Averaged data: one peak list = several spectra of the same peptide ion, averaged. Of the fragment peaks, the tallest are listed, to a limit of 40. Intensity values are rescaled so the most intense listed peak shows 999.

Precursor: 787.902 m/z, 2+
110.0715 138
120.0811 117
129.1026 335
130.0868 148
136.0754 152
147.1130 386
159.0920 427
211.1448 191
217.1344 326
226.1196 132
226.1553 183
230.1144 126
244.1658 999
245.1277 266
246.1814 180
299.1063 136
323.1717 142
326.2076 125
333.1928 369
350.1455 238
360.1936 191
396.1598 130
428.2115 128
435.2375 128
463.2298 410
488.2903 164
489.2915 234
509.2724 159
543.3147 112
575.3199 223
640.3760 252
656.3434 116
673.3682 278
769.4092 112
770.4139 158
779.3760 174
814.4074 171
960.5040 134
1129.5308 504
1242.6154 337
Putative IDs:
  RVLSDNEWEIWK (prob. 0.90)
Modified residues: none
Elemental formula: C72H107N19O21
Calculated mass: 1573.7889 Da
Matched intensity: 31%
Cleavages seen: 5 of 11
Ions assigned:
129.1026: y1-H2O
130.0868: y1-NH3
147.1130: y1
159.0920: W immonium
333.1928: y2
575.3199: y4
814.4074: b7
1129.5308: b9
1242.6154: b10

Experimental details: Sample origin: Escherichia coli. The method of fragmentation was HCD.